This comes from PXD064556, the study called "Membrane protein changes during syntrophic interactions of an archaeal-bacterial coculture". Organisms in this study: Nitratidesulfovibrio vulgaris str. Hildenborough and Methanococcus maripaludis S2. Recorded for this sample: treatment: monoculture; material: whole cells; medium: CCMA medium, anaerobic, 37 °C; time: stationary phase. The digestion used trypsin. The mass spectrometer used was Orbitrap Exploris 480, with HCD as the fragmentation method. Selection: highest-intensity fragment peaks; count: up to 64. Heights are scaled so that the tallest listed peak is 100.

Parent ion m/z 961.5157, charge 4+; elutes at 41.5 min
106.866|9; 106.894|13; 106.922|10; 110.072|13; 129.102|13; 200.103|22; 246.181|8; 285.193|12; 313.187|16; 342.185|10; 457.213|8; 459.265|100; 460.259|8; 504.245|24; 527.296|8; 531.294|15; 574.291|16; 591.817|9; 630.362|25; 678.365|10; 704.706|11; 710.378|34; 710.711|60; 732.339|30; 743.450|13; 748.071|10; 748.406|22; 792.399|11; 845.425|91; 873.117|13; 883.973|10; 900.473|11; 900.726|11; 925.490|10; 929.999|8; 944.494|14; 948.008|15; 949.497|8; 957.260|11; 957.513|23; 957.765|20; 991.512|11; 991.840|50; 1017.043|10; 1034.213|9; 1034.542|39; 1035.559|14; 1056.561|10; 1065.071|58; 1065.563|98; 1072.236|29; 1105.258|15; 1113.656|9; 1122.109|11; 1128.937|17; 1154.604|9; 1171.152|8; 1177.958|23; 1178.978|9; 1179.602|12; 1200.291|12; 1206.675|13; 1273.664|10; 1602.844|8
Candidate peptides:
1. GAAIFAVLKGALDAGMDIPHGDKIIADEERLNGTHVK - 0.90
Elemental formula: C169H276N48O52S
Matched intensity: 36%
Source protein: Large ribosomal subunit protein uL18 (rpl18, Q6LXD4)
Protein positions: 113-149
Organism: Methanococcus maripaludis
Precursor neutral mass: 3842.034 Da
Fragment ions: y(2) (246.181); y(9)++ (527.296); y(10)++ (591.817); y(17)++ (948.008); y(19)++ (1065.071); y(19)+++ (710.378); y(20)+++ (748.071); y(28)+++ (991.512); y(29)+++ (1034.213); b(3) (200.103); b(4) (313.187); b(5) (460.259); b(6) (531.294); b(7) (630.362); b(8) (743.450); y(1)-H2O (129.102); y(19)-NH3++ (1056.561); a(4) (285.193); p-NH3++++ (957.260); internal MDIP (457.213); immonium H (110.072); y(19)+++ 13C (710.711); y(20)+++ 13C (748.406); p-NH3++++ 13C (957.513); p-NH3++++ 13C2 (957.765)